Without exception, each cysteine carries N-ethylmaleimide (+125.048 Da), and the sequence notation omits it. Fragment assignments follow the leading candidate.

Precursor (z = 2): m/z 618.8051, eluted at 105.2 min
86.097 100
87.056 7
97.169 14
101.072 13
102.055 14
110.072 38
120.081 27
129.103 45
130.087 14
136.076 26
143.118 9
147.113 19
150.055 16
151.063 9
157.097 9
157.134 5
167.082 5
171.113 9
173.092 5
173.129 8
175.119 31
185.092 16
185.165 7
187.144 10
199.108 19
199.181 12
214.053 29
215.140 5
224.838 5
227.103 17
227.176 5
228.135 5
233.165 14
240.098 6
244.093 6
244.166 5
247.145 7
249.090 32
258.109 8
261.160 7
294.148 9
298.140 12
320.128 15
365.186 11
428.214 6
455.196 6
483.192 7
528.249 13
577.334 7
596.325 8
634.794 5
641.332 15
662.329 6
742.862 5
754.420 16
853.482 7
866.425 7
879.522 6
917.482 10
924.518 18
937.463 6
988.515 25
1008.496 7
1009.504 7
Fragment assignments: {"147.113": "y1 +K", "294.148": "y2 +M(+15.99)", "365.186": "y3 +A", "528.249": "y4 +Y", "641.332": "y5 +L", "754.420": "y6 +I", "917.482": "y7 +Y", "988.515": "y8 +A", "249.090": "b2 +TM(+15.99)", "320.128": "b3 +A", "483.192": "b4 +Y", "129.103": "y1-H2O", "130.087": "y1-NH3", "577.334": "y5-CH4SO", "853.482": "y7-CH4SO", "924.518": "y8-CH4SO", "185.092": "b2-CH4SO", "455.196": "a4", "86.097": "imm. L/I", "136.076": "imm. Y"}
ID: TM(+15.99)AYILYAM(+15.99)K (confidence 0.99)
Modifications: oxidation on M2 and oxidation on M9
Molecular formula: C56H89N11O16S2
Error: +2.1 ppm
Share of listed intensity explained: 47%
Backbone bonds with an ion: 8 of 9
Protein: TATA box-binding protein-associated factor RNA polymerase I subunit B (TAF1B, Q9VH20)
Protein positions: 401-410
Measured neutral mass: 1235.596 Da

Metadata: The origin of the sample is Drosophila melanogaster. Experimental condition: strain: S2R+; material: cells; genotype: control knockdown (lacZ dsRNA). The protease used was trypsin. Measured on Q Exactive Plus (HCD).